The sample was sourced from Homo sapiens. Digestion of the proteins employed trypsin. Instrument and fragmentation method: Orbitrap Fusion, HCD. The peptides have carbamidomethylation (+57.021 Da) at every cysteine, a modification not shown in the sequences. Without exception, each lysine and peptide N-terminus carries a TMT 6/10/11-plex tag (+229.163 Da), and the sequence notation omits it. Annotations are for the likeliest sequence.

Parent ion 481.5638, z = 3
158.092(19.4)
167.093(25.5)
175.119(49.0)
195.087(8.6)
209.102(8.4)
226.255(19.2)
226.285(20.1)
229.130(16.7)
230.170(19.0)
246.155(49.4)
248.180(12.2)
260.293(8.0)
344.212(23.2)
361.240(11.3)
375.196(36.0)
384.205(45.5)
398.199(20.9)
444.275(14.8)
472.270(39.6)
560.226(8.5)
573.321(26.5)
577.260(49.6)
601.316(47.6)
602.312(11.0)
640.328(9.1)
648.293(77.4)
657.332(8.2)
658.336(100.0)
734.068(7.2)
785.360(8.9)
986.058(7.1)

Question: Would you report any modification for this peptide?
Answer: No, there is none to report.

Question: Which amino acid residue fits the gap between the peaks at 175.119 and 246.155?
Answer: Observed difference: 71.036. Matching residue: alanine (A). Residue mass: 71.037.

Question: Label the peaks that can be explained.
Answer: 175.119 [y1] | 246.155 [y2] | 375.196 [y3] | 577.260 [y5] | 648.293 [y6] | 785.360 [y7] | 344.212 [b1] | 472.270 [b2] | 601.316 [b3] | 658.336 [b4] | 398.199 [b5^2] | 158.092 [y1-NH3] | 229.130 [y2-NH3] | 560.226 [y5-NH3] | 640.328 [b4-H2O] | 444.275 [a2] | 573.321 [a3] | 167.093 [int(GH-CO)] | 195.087 [int(GH)] | 209.102 [int(HA)] | 230.170 [tag ion]

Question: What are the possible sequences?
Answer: NQEGHASDEAR (very strong, 99%)

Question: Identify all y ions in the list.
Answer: y1, y2, y3, y5, y6 and y7.

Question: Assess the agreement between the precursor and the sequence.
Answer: The error is -3.7 ppm, given a calculated m/z of 481.5656.

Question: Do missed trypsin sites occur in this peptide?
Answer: None.